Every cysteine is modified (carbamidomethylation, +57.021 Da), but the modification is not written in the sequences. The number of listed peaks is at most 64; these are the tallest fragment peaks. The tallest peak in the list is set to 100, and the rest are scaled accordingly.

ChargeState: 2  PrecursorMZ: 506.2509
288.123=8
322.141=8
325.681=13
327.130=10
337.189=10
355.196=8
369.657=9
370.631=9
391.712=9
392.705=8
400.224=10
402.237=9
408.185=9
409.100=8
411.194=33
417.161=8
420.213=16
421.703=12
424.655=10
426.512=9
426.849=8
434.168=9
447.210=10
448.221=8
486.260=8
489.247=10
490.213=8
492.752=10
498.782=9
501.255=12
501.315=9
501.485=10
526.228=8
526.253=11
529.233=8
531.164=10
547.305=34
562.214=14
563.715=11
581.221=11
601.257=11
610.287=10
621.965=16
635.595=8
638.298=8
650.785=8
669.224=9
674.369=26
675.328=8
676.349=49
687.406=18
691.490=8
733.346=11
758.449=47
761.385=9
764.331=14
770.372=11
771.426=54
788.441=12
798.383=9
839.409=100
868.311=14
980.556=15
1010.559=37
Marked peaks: int EGET (417.161), y7++ (420.213), y8-NH3++ (447.210), y5 (547.305), y6 (676.349), y7 (839.409)
First choice: TAYEGETIK (strong, 90%)
PTMs: none | Error: -4.7 ppm | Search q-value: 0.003 | Protein: Phenylalanine--tRNA ligase beta subunit (pheT, B2UP38) | Protein positions: 280-288 | Protein's organism: Akkermansia muciniphila | Neutral mass: 1010.487 Da | Stretches of unproven order: T1-A2, G5-K9

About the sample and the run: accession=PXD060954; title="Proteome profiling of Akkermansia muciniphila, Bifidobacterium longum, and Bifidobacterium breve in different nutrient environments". Material from Akkermansia muciniphila ATCC BAA-835 was analysed. Sample details: strain: ATCC BAA-835; treatment: monoculture; medium: BHI base medium; material: cell pellet; time: 24 h. Peptides were generated by digestion with trypsin. MS/MS acquired on timsTOF Pro.